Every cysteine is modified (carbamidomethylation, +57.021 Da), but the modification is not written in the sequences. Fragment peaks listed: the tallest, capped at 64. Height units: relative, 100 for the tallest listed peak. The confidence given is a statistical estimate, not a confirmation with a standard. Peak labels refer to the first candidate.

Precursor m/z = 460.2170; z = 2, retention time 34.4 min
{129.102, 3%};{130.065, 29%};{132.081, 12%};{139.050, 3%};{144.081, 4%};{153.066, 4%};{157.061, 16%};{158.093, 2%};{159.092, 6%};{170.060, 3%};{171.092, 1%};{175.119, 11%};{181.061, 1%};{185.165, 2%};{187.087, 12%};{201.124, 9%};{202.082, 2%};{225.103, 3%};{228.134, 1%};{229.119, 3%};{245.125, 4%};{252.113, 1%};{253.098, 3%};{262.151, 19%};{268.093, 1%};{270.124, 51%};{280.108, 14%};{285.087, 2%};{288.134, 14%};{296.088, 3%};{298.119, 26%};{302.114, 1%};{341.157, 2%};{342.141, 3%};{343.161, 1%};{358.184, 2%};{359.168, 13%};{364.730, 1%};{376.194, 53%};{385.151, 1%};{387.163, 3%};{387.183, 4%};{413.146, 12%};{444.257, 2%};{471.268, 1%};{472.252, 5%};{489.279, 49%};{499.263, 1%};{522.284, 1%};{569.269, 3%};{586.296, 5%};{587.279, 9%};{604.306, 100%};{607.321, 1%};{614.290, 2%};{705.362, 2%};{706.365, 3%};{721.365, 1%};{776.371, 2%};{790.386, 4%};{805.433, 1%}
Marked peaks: 175.119 y(1), 262.151 y(2), 376.194 y(3), 489.279 y(4), 604.306 y(5), 790.386 y(6), 158.093 y(1)-NH3, 245.125 y(2)-NH3, 358.184 y(3)-H2O, 359.168 y(3)-NH3, 471.268 y(4)-H2O, 472.252 y(4)-NH3, 586.296 y(5)-H2O, 587.279 y(5)-NH3, 387.183 y(6)-NH3(2+), 298.119 b(2)-H2O, 413.146 b(3)-H2O, 288.134 a(2), 201.124 DL-CO internal, 202.082 NS internal, 228.134 LN internal, 229.119 DL internal, 302.114 WD internal, 343.161 DLN internal, 159.092 W immonium
Proposed sequence: EWDLNSR (confidence 0.99)
Modifications: none
Chemical formula: C39H58N12O14
Precursor error: -0.1 ppm
Share of listed intensity explained: 64%
Bond coverage: 6 of 6
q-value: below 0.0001
Protein: Argininosuccinate synthase (argG, A0AA86ANM8)
Precursor neutral mass: 918.419 Da
Stretches of unproven order: none

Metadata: Species listed for the study: Sulfurospirillum multivorans and Sulfurospirillum cavolei NBRC 109482. Recorded for this sample: material: cells; extract: crude extract, short SDS gel cleanup. The proteins had been digested by trypsin. Instrument and fragmentation method: Orbitrap Fusion, HCD.